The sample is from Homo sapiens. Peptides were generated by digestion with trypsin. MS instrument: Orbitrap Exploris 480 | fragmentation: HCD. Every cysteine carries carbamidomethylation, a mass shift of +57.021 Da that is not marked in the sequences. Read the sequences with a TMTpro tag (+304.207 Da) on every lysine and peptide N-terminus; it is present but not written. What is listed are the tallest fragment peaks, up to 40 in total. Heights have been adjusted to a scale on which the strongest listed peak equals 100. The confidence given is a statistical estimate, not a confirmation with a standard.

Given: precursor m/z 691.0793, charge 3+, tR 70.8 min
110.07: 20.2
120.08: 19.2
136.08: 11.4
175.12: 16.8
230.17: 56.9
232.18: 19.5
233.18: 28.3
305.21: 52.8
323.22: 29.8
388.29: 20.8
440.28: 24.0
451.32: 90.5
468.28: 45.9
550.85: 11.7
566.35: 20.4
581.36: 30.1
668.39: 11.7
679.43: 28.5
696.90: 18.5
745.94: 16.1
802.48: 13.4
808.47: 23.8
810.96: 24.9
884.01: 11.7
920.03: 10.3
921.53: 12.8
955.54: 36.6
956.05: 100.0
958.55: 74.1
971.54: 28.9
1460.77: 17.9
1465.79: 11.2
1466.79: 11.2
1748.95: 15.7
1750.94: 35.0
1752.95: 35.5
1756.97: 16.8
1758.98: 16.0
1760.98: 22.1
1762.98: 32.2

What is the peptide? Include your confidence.
- YISKYELDK (very high)

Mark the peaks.
451.32 [y(1)] | 566.35 [y(2)] | 679.43 [y(3)] | 808.47 [y(4)] | 971.54 [y(5)] | 745.94 [y(7)^2] | 802.48 [y(8)^2] | 468.28 [b(1)] | 581.36 [b(2)] | 668.39 [b(3)] | 550.85 [b(4)^2] | 696.90 [b(6)^2] | 810.96 [b(8)^2] | 440.28 [a(1)] | 136.08 [immonium Y] | 305.21 [cleaved tag]

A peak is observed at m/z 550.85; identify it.
The ion b(4)^2 accounts for m/z 550.85: the first 4 residues (YISK), charge 2+.

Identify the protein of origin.
Complement C3 (C3, P01024), residues 1428 to 1436.

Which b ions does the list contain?
b1, b2, b3, b4, b6 and b8.